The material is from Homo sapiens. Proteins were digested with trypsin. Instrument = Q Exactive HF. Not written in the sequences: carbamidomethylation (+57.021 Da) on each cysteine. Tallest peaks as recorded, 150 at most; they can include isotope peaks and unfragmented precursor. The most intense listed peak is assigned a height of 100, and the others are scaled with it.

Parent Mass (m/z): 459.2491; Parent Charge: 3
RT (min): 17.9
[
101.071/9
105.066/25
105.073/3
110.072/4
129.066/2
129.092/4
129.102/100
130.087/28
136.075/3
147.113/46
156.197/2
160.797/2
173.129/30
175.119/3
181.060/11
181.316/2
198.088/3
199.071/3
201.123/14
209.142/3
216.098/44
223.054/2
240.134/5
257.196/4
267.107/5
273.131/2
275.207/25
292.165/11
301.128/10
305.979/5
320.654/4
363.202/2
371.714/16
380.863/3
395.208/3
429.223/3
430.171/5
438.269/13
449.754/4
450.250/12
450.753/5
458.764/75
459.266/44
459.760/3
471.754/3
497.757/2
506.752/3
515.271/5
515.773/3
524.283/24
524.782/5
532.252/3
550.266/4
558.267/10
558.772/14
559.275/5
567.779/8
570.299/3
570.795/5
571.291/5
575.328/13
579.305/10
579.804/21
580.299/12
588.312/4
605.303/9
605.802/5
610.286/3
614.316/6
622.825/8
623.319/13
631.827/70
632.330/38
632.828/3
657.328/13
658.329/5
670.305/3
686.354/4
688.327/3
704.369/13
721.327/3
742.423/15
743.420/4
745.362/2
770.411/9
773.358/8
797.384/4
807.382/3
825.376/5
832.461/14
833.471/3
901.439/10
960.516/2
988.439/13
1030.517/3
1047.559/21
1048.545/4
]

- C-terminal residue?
  Residue: lysine (K).

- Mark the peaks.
  147.113: y1 +K, 275.207: y2 +K, 438.269: y3 +Y, 575.328: y4 +H, 704.369: y5 +E, 832.461: y6 +K, 960.516: y7 +Q, 1047.559: y8 +S, 524.283: y8++, 588.312: y9++ +Q, 631.827: y10++ +S, 201.123: b2 +IS, 129.102: y1-H2O, 130.087: y1-NH3, 257.196: y2-H2O, 686.354: y5-H2O, 471.754: y7-H2O++, 1030.517: y8-NH3, 515.271: y8-H2O++, 579.305: y9-H2O++, 579.804: y9-NH3++, 622.825: y10-H2O++, 623.319: y10-NH3++, 173.129: a2, 198.088: int SQ-H2O, 216.098: int SQ, 267.107: int EH, 273.131: int HY-CO, 292.165: int YK, 301.128: int HY, 429.223: int HYK, 430.171: int EHY, 558.267: int KEHY, 101.071: imm Q, 110.072: imm H, 136.075: imm Y, 515.773: y8-H2O++ iso1, 524.782: y8++ iso1, 559.275: int KEHY iso1, 632.330: y10++ iso1, 632.828: y10++ iso2, 833.471: y6 iso1

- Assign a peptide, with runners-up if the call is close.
  ISQSQKEHYKK
Chance of being right: 0.99